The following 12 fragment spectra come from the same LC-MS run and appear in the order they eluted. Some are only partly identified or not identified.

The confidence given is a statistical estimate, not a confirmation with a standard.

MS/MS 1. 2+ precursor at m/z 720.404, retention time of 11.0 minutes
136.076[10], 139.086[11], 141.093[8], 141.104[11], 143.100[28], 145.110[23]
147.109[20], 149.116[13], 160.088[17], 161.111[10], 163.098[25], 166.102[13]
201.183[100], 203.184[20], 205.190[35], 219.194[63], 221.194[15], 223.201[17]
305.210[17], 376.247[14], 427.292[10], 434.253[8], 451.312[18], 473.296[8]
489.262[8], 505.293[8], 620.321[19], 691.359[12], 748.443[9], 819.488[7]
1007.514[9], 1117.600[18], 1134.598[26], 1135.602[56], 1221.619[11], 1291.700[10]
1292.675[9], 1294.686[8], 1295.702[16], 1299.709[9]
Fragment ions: y1 +K(+304.21) at 451.312 | y4 +PAE at 748.443 | y5 +A at 819.488 | b1 +(+304.21)-A at 376.247 | b2 +E at 505.293 | b3 +D at 620.321 | b4 +A at 691.359
Top candidate: (+304.21)-AEDAPAEK(+304.21) isolated at M+1 [0.70]; other [0.30]

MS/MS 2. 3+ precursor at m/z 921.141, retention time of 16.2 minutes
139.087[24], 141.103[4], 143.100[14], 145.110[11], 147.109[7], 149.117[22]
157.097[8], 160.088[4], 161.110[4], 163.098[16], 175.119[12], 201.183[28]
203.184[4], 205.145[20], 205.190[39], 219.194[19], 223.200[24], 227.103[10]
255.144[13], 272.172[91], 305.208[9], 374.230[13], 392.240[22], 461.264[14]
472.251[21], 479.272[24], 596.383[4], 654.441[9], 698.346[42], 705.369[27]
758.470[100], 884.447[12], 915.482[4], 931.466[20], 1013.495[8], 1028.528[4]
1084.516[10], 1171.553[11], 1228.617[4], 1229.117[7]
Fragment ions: y1 +R at 175.119 | y2 +P at 272.172 | y4 +AE at 472.251 | y6 +PE at 698.346 | y8 +SV at 884.447 | y9 +E at 1013.495 | y10 +A at 1084.516 | y11 +S at 1171.553 | y14++ +PEK(+304.21) at 915.482 | b1 +(+304.21)-S at 392.240 | b2 +S at 479.272 | b4 +PE at 705.369 | b6 +PE at 931.466 | b7 +P at 1028.528 | y2-NH3 at 255.144 | b2-H2O at 461.264 | int PE at 227.103
Top candidate: (+304.21)-SSPEPEPEK(+304.21)SAESVPEAEPR isolated at M+1 [0.99]
Chemical formula: C104[13C]14H190N30[15N]2O43
Bond coverage: 13 of 19
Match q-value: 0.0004

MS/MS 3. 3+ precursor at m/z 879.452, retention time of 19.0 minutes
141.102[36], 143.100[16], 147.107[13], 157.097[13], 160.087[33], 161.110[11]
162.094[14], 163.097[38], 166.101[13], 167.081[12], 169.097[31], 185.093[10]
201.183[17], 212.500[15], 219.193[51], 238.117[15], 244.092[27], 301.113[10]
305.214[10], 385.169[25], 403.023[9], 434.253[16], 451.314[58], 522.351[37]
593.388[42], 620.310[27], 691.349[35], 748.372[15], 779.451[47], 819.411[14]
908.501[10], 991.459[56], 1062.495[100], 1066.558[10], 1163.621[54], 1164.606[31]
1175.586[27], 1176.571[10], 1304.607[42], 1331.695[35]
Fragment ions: y1 +K(+304.21) at 451.314 | y2 +A at 522.351 | y3 +A at 593.388 | y5 +GE at 779.451 | y6 +E at 908.501 | y8 +SA at 1066.558 | y9 +P at 1163.621 | y11 +PA at 1331.695 | b1 +(+304.21)-E at 434.253 | b3 +GE at 620.310 | b4 +A at 691.349 | b5 +G at 748.372 | b6 +A at 819.411 | b8 +GD at 991.459 | b9 +A at 1062.495 | b10 +I at 1175.586 | b11 +E at 1304.607 | int PA-CO at 141.102 | int PA at 169.097 | int AGD at 244.092 | int GAGD at 301.113 | int PSAE at 385.169
Top candidate: (+304.21)-EGEAGAGDAIEPAPSAEGEAAK(+304.21) isolated at M+1 [0.99]
Chemical formula: C97[13C]14H179N29[15N]2O42
Bond coverage: 16 of 21
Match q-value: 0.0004

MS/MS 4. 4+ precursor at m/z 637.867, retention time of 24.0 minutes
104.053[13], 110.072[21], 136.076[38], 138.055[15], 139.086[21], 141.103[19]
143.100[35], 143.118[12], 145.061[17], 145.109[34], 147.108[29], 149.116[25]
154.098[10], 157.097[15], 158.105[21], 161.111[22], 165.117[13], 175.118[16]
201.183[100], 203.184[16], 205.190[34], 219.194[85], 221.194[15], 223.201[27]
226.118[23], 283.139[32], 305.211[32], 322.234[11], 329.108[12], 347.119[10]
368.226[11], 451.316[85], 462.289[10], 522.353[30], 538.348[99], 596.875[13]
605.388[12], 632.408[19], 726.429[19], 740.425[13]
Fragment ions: y1 +K(+304.21) at 451.316 | y2 +S at 538.348 | b3++ +(+304.21)-K(+304.21)AD at 462.289 | b6++ +IGV at 596.875 | b9++ +AMG at 726.429 | int SGSD at 347.119 | immonium M at 104.053 | cleaved tag at 305.211
Top candidate: (+304.21)-K(+304.21)ADIGVAMGISGSDVSK(+304.21) isolated at M+1 [0.80]; other [0.20]

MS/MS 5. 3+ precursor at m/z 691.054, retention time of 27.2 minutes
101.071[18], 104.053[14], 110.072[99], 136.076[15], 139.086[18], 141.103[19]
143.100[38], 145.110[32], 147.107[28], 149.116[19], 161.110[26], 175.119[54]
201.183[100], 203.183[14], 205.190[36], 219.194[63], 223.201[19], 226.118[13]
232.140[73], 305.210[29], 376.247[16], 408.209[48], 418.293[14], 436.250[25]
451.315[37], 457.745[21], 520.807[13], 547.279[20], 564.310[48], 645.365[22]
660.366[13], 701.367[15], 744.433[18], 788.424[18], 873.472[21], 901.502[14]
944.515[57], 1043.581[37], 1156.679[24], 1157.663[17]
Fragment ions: y1 +R at 175.119 | y5 at 645.365 | y6 +V at 744.433 | y7 +E at 873.472 | y8 +A at 944.515 | y9 +V at 1043.581 | y10 +L at 1156.679 | b1 +(+304.21)-M at 436.250 | b2 +Q at 564.310 | b3 +H at 701.367 | b4++ +N at 408.209 | b5++ +V at 457.745 | b2-NH3 at 547.279 | immonium Q at 101.071 | immonium M at 104.053 | immonium H at 110.072 | cleaved tag at 305.210
Top candidate: (+304.21)-MQHNVLVAEVTQQLR isolated at M+1 [0.99]
Chemical formula: C82[13C]7H152N27[15N]O26S
Bond coverage: 11 of 14
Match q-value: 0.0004

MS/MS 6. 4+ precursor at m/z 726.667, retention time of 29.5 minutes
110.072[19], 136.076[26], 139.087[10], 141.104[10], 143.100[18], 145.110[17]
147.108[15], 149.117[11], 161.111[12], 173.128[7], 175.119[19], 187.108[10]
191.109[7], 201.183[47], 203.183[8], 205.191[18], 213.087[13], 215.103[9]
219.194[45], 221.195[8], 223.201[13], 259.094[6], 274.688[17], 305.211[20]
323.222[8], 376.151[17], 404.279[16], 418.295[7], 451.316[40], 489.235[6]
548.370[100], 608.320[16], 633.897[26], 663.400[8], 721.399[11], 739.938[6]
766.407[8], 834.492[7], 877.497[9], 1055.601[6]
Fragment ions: y1 +K(+304.21) at 451.316 | y2 +P at 548.370 | y2++ at 274.688 | y3 +D at 663.400 | y5 +DV at 877.497 | b3 +(+304.21)-STD at 608.320 | b4 +I at 721.399 | b5 +L at 834.492 | b6++ +K(+304.21) at 633.897 | b8++ +PD at 739.938 | int PDY at 376.151 | int PDYL at 489.235 | immonium Y at 136.076 | cleaved tag at 305.211
Top candidate: (+304.21)-STDILK(+304.21)PDYLATVDVDPK(+304.21) isolated at M+1 [0.99]
Chemical formula: C110[13C]21H216N29[15N]3O40
Bond coverage: 9 of 17
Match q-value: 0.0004

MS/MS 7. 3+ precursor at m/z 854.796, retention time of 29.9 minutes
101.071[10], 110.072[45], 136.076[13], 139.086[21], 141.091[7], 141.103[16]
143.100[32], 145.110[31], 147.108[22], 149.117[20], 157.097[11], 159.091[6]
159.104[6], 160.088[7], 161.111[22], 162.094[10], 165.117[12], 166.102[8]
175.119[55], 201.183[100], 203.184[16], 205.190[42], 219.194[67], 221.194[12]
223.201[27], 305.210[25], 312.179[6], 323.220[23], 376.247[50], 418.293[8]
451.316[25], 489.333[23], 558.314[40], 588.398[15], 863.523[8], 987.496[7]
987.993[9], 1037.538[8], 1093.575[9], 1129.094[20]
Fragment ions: y1 +R at 175.119 | y2 +H at 312.179 | y4 +FV at 558.314 | y16++ at 987.496 | y18++ +LV at 1093.575 | b1 +(+304.21)-A at 376.247 | b2 +L at 489.333 | b3 +V at 588.398 | b5 +FQ at 863.523 | immonium Q at 101.071 | immonium H at 110.072 | cleaved tag at 305.210 | y16++ 13C at 987.993
Top candidate: (+304.21)-ALVFQPVSQLRDETDFVHR isolated at M+1 [0.90]
Chemical formula: C108[13C]7H181N32[15N]O33
Bond coverage: 7 of 18
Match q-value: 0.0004

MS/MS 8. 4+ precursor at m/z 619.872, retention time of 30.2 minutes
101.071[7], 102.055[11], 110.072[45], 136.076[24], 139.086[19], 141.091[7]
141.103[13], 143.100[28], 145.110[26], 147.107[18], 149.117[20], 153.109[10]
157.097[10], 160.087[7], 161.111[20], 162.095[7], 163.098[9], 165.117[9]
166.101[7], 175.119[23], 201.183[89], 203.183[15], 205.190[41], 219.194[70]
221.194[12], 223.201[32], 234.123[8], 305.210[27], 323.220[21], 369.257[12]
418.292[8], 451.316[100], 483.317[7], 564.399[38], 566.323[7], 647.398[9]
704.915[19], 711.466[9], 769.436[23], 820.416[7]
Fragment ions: y1 +K(+304.21) at 451.316 | y2 +L at 564.399 | y3 +F at 711.466 | b1++ +(+304.21)-K(+304.21) at 369.257 | b3++ +VE at 483.317 | b6++ +SLQ at 647.398 | b7++ +D at 704.915 | b8++ +E at 769.436 | immonium Q at 101.071 | immonium E at 102.055 | cleaved tag at 305.210
Top candidate: (+304.21)-K(+304.21)VESLQDEINFLK(+304.21) isolated at M+1 [0.98]
Chemical formula: C91[13C]21H187N26[15N]3O32
Bond coverage: 8 of 12
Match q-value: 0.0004

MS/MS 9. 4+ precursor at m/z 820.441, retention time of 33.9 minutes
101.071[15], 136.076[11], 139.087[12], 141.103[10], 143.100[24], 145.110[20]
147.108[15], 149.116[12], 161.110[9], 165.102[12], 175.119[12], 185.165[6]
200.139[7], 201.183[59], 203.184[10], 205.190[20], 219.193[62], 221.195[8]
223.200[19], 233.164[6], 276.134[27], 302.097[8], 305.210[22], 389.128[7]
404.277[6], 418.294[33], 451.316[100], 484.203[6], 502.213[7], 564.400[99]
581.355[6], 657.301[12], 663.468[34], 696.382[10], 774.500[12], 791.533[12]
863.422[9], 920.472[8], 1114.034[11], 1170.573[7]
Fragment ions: y1 +K(+304.21) at 451.316 | y2 +L at 564.400 | y3 +V at 663.468 | b1 +(+304.21)-I at 418.294 | b2 +Y at 581.355 | b3 +D at 696.382 | b9++ at 863.422 | b14++ at 1114.034 | b15++ +L at 1170.573 | y4-NH3 at 774.500 | int FQ at 276.134 | int N(+0.98)GE at 302.097 | int SN(+0.98)GE at 389.128 | immonium Q at 101.071 | immonium Y at 136.076 | cleaved tag at 305.210
Top candidate: (+304.21)-IYDM(+15.99)DK(+304.21)DGYISN(+0.98)GELFQVLK(+304.21) isolated at M+1 [0.90]
Chemical formula: C127[13C]21H233N32[15N]3O45S
Bond coverage: 9 of 19

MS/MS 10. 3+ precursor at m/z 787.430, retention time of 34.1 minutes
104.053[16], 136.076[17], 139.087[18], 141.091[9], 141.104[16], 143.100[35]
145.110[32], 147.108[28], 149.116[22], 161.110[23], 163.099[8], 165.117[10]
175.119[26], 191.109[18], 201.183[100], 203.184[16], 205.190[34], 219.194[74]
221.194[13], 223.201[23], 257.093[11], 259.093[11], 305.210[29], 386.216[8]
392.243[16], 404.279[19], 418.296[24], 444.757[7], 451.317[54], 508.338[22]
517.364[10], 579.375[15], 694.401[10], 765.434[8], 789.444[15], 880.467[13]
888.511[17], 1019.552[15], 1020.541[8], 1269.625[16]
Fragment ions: y1 +K(+304.21) at 451.317 | y2 +G at 508.338 | y3 +A at 579.375 | y4 +D at 694.401 | y5 +A at 765.434 | y6 +D at 880.467 | b1 +(+304.21)-S at 392.243 | b5 at 789.444 | b6 +V at 888.511 | b7 +M at 1019.552 | immonium M at 104.053 | cleaved tag at 305.210
Top candidate: (+304.21)-SPQTAVMLFTVDADAGK(+304.21) isolated at M+1 [0.99]
Chemical formula: C90[13C]14H171N25[15N]2O32S
Bond coverage: 10 of 16
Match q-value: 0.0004

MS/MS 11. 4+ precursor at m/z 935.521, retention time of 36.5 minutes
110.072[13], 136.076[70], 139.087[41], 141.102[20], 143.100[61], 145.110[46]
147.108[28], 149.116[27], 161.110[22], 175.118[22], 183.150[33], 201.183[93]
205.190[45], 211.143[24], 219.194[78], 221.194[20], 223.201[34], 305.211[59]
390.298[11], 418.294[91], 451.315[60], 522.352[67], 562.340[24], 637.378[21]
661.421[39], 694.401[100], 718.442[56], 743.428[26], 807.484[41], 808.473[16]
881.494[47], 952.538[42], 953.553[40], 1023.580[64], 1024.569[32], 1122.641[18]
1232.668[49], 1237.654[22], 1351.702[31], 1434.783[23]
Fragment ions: y1 +K(+304.21) at 451.315 | y2 +A at 522.352 | y3 +D at 637.378 | y4 +G at 694.401 | y5 +L at 807.484 | y11 at 1434.783 | b3 +(+304.21)-SLG at 562.340 | b4 +V at 661.421 | b5 +G at 718.442 | b6 +Y at 881.494 | b7 +A at 952.538 | b8 +A at 1023.580 | b9 +V at 1122.641 | b10 +D at 1237.654 | b11 +N at 1351.702 | int PI-CO at 183.150 | int PI at 211.143 | immonium Y at 136.076 | cleaved tag at 305.211
Top candidate: (+304.21)-SLGVGYAAVDNPIFYK(+304.21)PNTAMLLGDAK(+304.21) isolated at M+1 [0.95]
Chemical formula: C150[13C]21H273N40[15N]3O47S
Bond coverage: 15 of 26
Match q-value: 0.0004

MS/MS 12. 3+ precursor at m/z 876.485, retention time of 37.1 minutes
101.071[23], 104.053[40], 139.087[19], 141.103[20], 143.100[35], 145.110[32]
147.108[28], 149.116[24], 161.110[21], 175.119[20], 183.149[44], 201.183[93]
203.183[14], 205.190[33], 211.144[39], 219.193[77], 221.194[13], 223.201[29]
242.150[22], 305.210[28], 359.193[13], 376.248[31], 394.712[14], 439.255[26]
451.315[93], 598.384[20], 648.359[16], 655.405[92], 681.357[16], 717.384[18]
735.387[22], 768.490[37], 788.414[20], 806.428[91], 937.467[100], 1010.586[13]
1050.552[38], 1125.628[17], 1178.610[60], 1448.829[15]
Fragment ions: y1 +K(+304.21) at 451.315 | y2 +F at 598.384 | y3 +G at 655.405 | y4 +I at 768.490 | y6 +NQ at 1010.586 | y10 at 1448.829 | b1 +(+304.21)-A at 376.248 | b5 at 648.359 | b6 +S at 735.387 | b7 +A at 806.428 | b8 +M at 937.467 | b9 +L at 1050.552 | b10 +Q at 1178.610 | b6-H2O at 717.384 | b7-H2O at 788.414 | int PL-CO at 183.149 | int PL at 211.144 | int LQ at 242.150 | int PLLD at 439.255 | int PLLDNQ at 681.357 | immonium Q at 101.071 | immonium M at 104.053 | cleaved tag at 305.210
Top candidate: (+304.21)-AGGSASAMLQPLLDNQIGFK(+304.21) isolated at M+1 [0.99]
Chemical formula: C102[13C]14H192N30[15N]2O34S
Bond coverage: 12 of 19
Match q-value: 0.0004

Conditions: Origin (species): Acanthochromis polyacanthus. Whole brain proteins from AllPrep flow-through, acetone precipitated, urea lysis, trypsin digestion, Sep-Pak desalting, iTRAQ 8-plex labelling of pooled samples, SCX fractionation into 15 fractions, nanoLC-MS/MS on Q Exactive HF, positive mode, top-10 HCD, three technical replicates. The sample: material: whole brain; time: juvenile, 5 weeks old; extract: protein, tryptic peptides, SCX fractionated; mixed channels: control and elevated CO2 (short-term, long-term, inter-generational) for sensitive and tolerant parental phenotypes. Digestion protease: trypsin. MS instrument: Q Exactive HF.